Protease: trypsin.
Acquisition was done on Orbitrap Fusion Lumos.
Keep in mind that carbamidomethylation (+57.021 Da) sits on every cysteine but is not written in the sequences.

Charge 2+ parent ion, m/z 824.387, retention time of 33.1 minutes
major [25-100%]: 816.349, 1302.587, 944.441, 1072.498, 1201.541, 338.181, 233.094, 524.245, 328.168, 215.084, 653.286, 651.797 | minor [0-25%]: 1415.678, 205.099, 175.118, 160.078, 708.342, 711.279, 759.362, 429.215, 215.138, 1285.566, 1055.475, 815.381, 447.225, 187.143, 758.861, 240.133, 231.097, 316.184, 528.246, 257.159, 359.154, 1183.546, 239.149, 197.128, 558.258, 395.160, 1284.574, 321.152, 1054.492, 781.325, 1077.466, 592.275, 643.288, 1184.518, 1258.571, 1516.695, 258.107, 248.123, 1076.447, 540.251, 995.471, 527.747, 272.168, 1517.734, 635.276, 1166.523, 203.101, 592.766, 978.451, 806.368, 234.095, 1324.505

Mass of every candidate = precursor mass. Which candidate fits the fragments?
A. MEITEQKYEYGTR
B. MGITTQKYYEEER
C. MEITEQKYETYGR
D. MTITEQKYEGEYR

D fits best.

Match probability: 0.99
Marked peaks:
* 175.118 = y1
* 338.181 = y2
* 524.245 = y4
* 653.286 = y5
* 816.349 = y6
* 944.441 = y7
* 1072.498 = y8
* 1201.541 = y9
* 1302.587 = y10
* 651.797 = y10^2+
* 1415.678 = y11
* 708.342 = y11^2+
* 758.861 = y12^2+
* 233.094 = b2
* 447.225 = b4
* 995.471 = b8
* 321.152 = y2-17
* 635.276 = y5-18
* 1054.492 = y8-18
* 1055.475 = y8-17
* 527.747 = y8-18^2+
* 528.246 = y8-17^2+
* 1184.518 = y9-17
* 592.275 = y9-18^2+
* 592.766 = y9-17^2+
* 1284.574 = y10-18
* 1285.566 = y10-17
* 643.288 = y10-17^2+
* 215.084 = b2-18
* 328.168 = b3-18
* 429.215 = b4-18
* 558.258 = b5-18
* 978.451 = b8-17
* 205.099 = a2
* 815.381 = parent-18^2+
* 187.143 = int. TI-28
* 197.128 = int. TI-18
* 203.101 = int. TE-28
* 215.138 = int. TI
* 231.097 = int. TE
* 257.159 = int. QK
* 258.107 = int. EQ
* 316.184 = int. TIT
* 359.154 = int. TEQ
* 759.362 = y12^2+ iso1